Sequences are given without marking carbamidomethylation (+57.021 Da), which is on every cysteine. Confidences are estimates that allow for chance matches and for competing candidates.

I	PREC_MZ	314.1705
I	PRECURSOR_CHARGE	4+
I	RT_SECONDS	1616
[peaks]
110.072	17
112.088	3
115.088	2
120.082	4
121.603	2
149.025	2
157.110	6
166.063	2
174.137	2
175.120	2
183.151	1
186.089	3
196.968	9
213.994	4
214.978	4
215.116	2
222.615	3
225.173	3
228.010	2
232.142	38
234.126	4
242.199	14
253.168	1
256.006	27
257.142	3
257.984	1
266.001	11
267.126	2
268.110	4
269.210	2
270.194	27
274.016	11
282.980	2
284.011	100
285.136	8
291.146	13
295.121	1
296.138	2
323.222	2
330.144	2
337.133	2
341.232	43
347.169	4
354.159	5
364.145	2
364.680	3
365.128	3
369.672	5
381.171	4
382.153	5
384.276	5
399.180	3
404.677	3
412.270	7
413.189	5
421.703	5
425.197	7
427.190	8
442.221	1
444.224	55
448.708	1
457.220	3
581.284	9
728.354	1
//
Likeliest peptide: RLAANFHPDGR
Confidence: 0.99
Calculated mass: 1252.6425 Da
Species: Homo sapiens
Precursor neutral mass: 1252.653 Da
Fragment ions: y(1) = 175.12, y(2) = 232.14, y(3) = 347.17, y(4) = 444.22, y(4) 2+ = 222.62, y(5) = 581.28, y(5) 2+ = 291.15, y(6) = 728.35, y(6) 2+ = 364.68, y(7) 2+ = 421.70, y(8) 2+ = 457.22, b(2) = 270.19, b(3) = 341.23, b(4) = 412.27, y(1)-H2O = 157.11, y(2)-NH3 = 215.12, y(3)-NH3 = 330.14, y(7)-NH3 2+ = 413.19, y(8)-NH3 2+ = 448.71, b(2)-NH3 = 253.17, b(3)-H2O = 323.22, a(2) = 242.20, a(4) = 384.28, int(AN) = 186.09, int(FH-CO) = 257.14, int(FH) = 285.14, int(NFH) = 399.18, imm(H) = 110.07, imm(R-NH3) = 112.09, imm(F) = 120.08

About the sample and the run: This sample is of Homo sapiens origin. The enzyme used for digestion was trypsin. Spectra were acquired by HCD fragmentation.